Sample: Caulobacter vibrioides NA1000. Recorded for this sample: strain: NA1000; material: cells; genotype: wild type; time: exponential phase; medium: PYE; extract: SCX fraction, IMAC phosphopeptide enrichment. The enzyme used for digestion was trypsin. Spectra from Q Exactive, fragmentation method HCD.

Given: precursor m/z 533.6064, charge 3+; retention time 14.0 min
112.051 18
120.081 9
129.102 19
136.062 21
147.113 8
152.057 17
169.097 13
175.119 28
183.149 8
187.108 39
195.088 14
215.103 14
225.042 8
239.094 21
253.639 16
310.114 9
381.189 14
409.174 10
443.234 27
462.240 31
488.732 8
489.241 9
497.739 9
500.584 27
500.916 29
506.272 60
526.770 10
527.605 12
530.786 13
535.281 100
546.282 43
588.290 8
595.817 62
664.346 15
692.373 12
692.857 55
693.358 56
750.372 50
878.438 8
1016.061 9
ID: VDGHVGRGESVPYAR
Certainty: 99%
Not ruled out: none in contention
Elemental formula: C68H107N23O22; Calculated mass: 1597.7961 Da; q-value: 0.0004; Organism: Caulobacter vibrioides; Precursor neutral mass: 1597.797 Da
Explained peaks:
175.119 y1
187.108 a2
195.088 internal GH
215.103 b2
253.639 y4 2+
310.114 internal DGH
381.189 b8-NH3 2+
443.234 y12 3+
462.240 y13 3+
488.732 b10-H2O 2+
489.241 y4-NH3
497.739 b10 2+
500.584 y14 3+
500.916 y14 3+ isotope
506.272 y4
527.605 p-H2O 3+
546.282 y10 2+
595.817 y11 2+
664.346 y12 2+
692.373 y6
692.857 y13 2+
693.358 y13 2+ isotope
750.372 y14 2+
878.438 y8